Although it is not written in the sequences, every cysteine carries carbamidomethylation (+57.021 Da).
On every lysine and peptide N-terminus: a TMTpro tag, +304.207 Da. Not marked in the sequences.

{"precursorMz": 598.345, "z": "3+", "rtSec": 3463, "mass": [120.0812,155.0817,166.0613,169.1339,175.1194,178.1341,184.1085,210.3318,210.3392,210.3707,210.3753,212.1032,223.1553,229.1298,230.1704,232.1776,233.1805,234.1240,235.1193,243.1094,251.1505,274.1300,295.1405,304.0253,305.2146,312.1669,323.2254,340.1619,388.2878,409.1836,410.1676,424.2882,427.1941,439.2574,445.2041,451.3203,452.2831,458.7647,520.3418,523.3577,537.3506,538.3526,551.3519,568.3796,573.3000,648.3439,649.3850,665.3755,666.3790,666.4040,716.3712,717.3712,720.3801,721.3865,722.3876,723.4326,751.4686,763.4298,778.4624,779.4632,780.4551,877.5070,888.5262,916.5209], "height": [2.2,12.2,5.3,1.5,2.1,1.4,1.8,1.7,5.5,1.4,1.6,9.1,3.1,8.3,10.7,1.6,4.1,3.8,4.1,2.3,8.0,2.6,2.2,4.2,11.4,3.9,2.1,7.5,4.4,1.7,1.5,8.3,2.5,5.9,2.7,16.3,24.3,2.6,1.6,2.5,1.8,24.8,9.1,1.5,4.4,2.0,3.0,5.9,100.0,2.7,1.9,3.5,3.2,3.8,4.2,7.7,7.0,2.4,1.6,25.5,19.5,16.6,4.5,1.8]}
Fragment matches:
* 451.3203 = y1
* 538.3526 = y2
* 723.4326 = y4
* 780.4551 = y5
* 877.5070 = y6
* 439.2574 = y6²⁺
* 452.2831 = b1
* 551.3519 = b2
* 666.3790 = b3
* 779.4632 = b4
* 916.5209 = b5
* 458.7647 = b5²⁺
* 520.3418 = y2-H2O
* 649.3850 = y3-NH3
* 763.4298 = y5-NH3
* 424.2882 = a1
* 523.3577 = a2
* 751.4686 = a4
* 888.5262 = a5
* 155.0817 = int. PG
* 212.1032 = int. PGG
* 223.1553 = int. LH-CO
* 235.1193 = int. HP
* 243.1094 = int. GGQ
* 251.1505 = int. LH
* 340.1619 = int. PGGQ
* 427.1941 = int. PGGQS
* 120.0812 = Imm-F
* 305.2146 = cleaved tag
Best candidate: FVDLHPGGQSK
Probability correct: 0.99
Calculated mass: 1792.0129 Da
Bond coverage: 9 of 10
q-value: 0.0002
Taxon: Rattus norvegicus
Order not fixed by the main ion series: G8-Q9

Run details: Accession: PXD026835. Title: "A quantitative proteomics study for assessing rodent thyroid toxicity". Organism(s): Rattus norvegicus. Male Wistar rats were fed the direct thyroid toxicant propylthiouracil or the indirect toxicant phenytoin at two doses for 2 or 4 weeks, or 4 weeks plus 2 weeks recovery, with vehicle-diet controls, to study thyroid toxicity by multi-omics. Liver and thyroid proteomes were measured in TMTpro 16-plex mixes, each combining treatment groups, controls and a pooled reference. The runs here are the two fractions of one liver TMT mix. Conditions of this sample: strain: Wistar (RjHan:WI), male; material: liver; fraction: 1. enzyme=trypsin. Tandem mass spectra were obtained on Q Exactive HF by means of HCD fragmentation.